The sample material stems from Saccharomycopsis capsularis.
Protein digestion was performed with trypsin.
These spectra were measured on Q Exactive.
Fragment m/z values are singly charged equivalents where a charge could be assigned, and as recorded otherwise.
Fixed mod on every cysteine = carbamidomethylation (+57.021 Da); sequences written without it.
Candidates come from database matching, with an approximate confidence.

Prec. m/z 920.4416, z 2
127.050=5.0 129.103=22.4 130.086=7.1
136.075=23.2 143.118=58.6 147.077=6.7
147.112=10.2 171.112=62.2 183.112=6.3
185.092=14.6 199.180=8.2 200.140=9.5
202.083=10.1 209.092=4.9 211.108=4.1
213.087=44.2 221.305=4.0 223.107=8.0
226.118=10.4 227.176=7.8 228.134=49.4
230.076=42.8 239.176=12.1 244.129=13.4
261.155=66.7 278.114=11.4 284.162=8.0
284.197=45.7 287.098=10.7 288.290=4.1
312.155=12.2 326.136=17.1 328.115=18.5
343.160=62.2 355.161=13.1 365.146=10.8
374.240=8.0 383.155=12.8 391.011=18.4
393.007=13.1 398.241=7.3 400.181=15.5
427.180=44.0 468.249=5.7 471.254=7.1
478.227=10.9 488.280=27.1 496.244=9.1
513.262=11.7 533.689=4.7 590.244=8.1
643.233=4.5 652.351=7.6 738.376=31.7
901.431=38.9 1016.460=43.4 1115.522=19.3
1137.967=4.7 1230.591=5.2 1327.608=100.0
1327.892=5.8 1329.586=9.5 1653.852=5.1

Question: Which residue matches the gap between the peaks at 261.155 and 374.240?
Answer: Difference 113.085, in line with leucine or isoleucine (L/I) (residue mass 113.084).

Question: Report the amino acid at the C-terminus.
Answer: Lysine, K.

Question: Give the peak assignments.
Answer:
147.112	y_1 +K
261.155	y_2 +N
374.240	y_3 +I
488.280	y_4 +N
738.376	y_6 +SY
901.431	y_7 +Y
1016.460	y_8 +D
1115.522	y_9 +V
1327.608	y_11 +PD
171.112	b_2 +GL
284.197	b_3 +I
398.241	b_4 +N
513.262	b_5 +D
129.103	y_1-H2O
130.086	y_1-NH3
244.129	y_2-NH3
471.254	y_4-NH3
496.244	b_5-NH3
143.118	a_2
185.092	int DP-CO
199.180	int LI-CO
200.140	int IN-CO
202.083	int ND-CO
213.087	int DP
227.176	int LI
228.134	int IN
230.076	int ND
278.114	int YN
312.155	int PDV
328.115	int DPD
343.160	int IND
365.146	int SYN
427.180	int DPDV
478.227	int SYNI
590.244	int PDVDY
136.075	imm. Y

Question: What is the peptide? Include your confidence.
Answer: GLINDPDVDYSYNINK, confident

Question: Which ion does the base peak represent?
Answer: m/z 1327.608 corresponds to y_11, i.e. the last 11 residues (PDVDYSYNINK), charge 1+.

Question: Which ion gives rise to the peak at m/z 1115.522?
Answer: m/z 1115.522 = y_9; the last 9 residues (VDYSYNINK), charge 1+.

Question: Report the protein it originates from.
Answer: Phospho-2-dehydro-3-deoxyheptonate aldolase (DASC09_006180, A0AAV5QEW4, Saccharomycopsis crataegensis), residues 113 to 128.